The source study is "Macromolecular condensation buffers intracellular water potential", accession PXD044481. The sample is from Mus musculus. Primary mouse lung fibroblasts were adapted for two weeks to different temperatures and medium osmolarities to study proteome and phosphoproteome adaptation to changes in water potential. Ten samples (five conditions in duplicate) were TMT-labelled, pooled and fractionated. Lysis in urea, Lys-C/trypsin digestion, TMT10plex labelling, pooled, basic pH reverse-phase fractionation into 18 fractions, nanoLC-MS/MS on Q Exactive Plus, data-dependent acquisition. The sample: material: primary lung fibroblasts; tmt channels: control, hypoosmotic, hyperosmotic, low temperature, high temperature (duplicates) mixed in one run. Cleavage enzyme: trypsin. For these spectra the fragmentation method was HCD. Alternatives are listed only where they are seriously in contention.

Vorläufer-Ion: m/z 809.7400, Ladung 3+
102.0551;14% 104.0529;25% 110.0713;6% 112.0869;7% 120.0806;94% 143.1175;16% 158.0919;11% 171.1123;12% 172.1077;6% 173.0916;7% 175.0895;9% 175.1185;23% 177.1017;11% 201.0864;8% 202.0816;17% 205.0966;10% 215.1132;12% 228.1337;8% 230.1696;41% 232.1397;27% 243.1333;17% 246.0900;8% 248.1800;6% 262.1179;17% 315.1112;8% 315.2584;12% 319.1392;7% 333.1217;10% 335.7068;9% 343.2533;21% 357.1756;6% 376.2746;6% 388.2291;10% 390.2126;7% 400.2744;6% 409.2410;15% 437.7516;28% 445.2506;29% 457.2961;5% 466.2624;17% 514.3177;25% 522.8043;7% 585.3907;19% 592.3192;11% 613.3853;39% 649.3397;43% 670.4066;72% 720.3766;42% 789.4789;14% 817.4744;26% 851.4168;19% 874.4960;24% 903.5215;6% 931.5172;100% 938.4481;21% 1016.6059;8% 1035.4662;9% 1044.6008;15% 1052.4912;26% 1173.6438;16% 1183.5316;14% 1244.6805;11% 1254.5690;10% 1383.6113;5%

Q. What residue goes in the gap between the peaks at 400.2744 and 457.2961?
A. The peaks are 57.0217 apart, matching glycine (G) with residue mass 57.0215.

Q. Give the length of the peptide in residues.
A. 24 amino acid residues.

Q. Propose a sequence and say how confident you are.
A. [+229.1629]-IGGGVGFGGLEAMNSMAGFGGVGR
Assignment confidence: 99%

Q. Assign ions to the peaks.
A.
m/z 175.1185: y1
m/z 232.1397: y2
m/z 388.2291: y4
m/z 445.2506: y5
m/z 592.3192: y6
m/z 649.3397: y7
m/z 720.3766: y8
m/z 851.4168: y9
m/z 938.4481: y10
m/z 1052.4912: y11
m/z 1183.5316: y12
m/z 1254.5690: y13
m/z 1383.6113: y14
m/z 343.2533: b1
m/z 400.2744: b2
m/z 457.2961: b3
m/z 514.3177: b4
m/z 613.3853: b5
m/z 670.4066: b6
m/z 817.4744: b7
m/z 874.4960: b8
m/z 931.5172: b9
m/z 1044.6008: b10
m/z 1173.6438: b11
m/z 1244.6805: b12
m/z 158.0919: y1-17
m/z 215.1132: y2-17
m/z 1035.4662: y11-17
m/z 315.2584: a1
m/z 585.3907: a5
m/z 789.4789: a7
m/z 903.5215: a9
m/z 1016.6059: a10
m/z 143.1175: int. GL-28
m/z 171.1123: int. GL
m/z 173.0916: int. EA-28
m/z 177.1017: int. GF-28
m/z 201.0864: int. EA
m/z 202.0816: int. NS
m/z 205.0966: int. GF
m/z 228.1337: int. GGL
m/z 243.1333: int. LE
m/z 246.0900: int. MN
m/z 262.1179: int. GFG
m/z 315.1112: int. MNS-18
m/z 319.1392: int. GFGG
m/z 333.1217: int. MNS
m/z 357.1756: int. GGLE
m/z 102.0551: imm(E)
m/z 104.0529: imm(M)
m/z 112.0869: imm(R-17)
m/z 120.0806: imm(F)
m/z 230.1696: tag ion